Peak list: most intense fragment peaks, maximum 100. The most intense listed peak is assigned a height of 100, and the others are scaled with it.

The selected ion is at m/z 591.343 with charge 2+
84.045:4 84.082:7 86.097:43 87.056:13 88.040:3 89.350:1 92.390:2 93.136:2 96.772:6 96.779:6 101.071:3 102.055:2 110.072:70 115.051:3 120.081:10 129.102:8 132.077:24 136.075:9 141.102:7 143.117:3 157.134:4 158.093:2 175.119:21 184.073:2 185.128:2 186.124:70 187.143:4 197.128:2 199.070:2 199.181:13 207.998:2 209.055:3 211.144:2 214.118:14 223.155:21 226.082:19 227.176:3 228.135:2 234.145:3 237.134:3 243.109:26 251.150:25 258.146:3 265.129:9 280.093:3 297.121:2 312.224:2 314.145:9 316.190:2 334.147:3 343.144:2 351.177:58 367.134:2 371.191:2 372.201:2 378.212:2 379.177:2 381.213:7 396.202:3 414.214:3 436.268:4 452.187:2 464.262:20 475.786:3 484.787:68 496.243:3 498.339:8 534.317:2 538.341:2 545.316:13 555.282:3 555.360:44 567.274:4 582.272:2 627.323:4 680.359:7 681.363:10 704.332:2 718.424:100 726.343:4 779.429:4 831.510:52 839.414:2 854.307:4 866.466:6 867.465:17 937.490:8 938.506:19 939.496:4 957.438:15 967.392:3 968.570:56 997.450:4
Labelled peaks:
mz,ion
86.097,imm. L/I
87.056,a1
110.072,imm. H
115.051,b1
136.075,imm. Y
158.093,y1-NH3
175.119,y1
186.124,a2
199.181,int. LL-CO
211.144,int. PL
214.118,b2
223.155,int. HL-CO
227.176,int. LL
237.134,int. VH
251.150,int. HL
351.177,b3
414.214,int. HLY
436.268,a4
464.262,b4
484.787,y8 2+
498.339,y4
534.317,y9 2+
538.341,y5-NH3
555.360,y5
627.323,b5
718.424,y6
831.510,y7
968.570,y8
Potential peptides:
#1 [Carbamidomethyl]-GVHLYGPLLR, very likely
Elemental formula: C55H88N16O13
Intensity explained: 68%
Cleavages seen: 7 of 9
Stretches of unproven order: P7-L9

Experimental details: enzyme=trypsin. The spectra come from Q Exactive, and fragmentation was by HCD.